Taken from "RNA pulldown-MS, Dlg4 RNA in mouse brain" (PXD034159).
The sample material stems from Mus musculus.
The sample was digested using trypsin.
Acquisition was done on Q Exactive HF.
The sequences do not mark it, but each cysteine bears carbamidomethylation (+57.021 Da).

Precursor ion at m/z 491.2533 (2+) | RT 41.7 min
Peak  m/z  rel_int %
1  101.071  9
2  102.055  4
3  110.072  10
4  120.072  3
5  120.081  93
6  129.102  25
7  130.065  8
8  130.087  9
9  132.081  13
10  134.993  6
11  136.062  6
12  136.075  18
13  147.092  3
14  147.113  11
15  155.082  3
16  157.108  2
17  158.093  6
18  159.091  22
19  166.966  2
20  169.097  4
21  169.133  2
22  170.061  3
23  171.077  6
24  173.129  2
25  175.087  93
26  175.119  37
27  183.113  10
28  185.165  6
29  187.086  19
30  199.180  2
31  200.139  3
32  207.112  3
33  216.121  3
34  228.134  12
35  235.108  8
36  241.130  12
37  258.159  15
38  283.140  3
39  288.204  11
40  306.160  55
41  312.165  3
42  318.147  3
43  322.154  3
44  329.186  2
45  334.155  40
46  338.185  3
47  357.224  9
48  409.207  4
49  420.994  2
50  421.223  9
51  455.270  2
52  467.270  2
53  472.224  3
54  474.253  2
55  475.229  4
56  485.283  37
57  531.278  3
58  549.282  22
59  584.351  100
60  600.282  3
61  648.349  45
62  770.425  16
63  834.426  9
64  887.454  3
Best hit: FWVQVM[Oxidation]R
Est. probability: 0.99
Molecular formula: C46H68N12O10S; Calculated monoisotopic mass: 980.4902 Da; Intensity explained: 58%; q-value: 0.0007; Protein: Protein spire homolog 1 (Spire1, Q52KF3); Organism: Mus musculus; Measured neutral mass: 980.492 Da
Fragment annotation:
- y1+ +R, 175.119
- y2+ +M[Oxidation], 322.154
- y3+ +V, 421.223
- y4+ +Q, 549.282
- y5+ +V, 648.349
- y6+ +W, 834.426
- b2+ +FW, 334.155
- y1-H2O+, 157.108
- y1-NH3+, 158.093
- y3-CH4SO+, 357.224
- y4-CH4SO+, 485.283
- y5-CH4SO+, 584.351
- y6-CH4SO+, 770.425
- y6-NH3++, 409.207
- a2+, 306.160
- imm Q, 101.071
- imm F, 120.081
- imm W, 159.091